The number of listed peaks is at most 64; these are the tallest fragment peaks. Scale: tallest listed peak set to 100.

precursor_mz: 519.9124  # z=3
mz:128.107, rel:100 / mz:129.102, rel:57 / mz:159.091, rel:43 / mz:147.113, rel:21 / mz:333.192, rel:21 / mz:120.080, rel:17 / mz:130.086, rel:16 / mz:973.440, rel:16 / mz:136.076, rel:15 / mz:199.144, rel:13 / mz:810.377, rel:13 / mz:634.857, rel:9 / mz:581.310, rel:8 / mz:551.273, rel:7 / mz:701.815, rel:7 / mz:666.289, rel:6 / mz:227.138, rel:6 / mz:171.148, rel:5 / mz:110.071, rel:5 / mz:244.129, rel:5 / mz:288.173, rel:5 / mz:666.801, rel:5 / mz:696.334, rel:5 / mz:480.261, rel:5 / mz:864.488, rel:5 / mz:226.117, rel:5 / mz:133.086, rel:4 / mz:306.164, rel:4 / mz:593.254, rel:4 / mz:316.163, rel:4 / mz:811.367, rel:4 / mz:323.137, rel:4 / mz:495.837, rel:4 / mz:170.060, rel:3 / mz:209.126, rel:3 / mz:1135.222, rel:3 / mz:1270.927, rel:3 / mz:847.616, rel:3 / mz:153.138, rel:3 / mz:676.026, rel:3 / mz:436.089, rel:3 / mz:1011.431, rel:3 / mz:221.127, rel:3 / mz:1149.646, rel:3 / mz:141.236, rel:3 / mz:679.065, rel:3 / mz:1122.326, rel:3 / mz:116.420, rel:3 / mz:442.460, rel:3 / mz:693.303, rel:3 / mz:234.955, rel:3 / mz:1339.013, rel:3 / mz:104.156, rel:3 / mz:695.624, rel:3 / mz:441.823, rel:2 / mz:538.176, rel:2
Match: (ac)-IADDKYNDTFWK (firm)
Modifications: acetylation on the N-terminus
Molecular formula: C72H100N16O23
Calculated monoisotopic mass: 1556.7147 Da
Precursor error: +0.4 ppm
Matched intensity: 76%
Cleavages seen: 10 of 11
Order taken from the database: none
Fragment annotation: 147.11: y1, 333.19: y2, 480.26: y3, 581.31: y4, 696.33: y5, 810.38: y6, 973.44: y7, 551.27: y8^2, 666.29: y10^2, 701.82: y11^2, 227.14: b2, 129.10: y1-H2O, 130.09: y1-NH3, 316.16: y2-NH3, 693.30: y11-NH3^2, 209.13: b2-H2O, 128.11: a1, 199.14: a2, 244.13: internal-DK, 120.08: imm F, 136.08: imm Y, 159.09: imm W

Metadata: Source organism: Homo sapiens. The sample was digested using trypsin. Fragmented using HCD.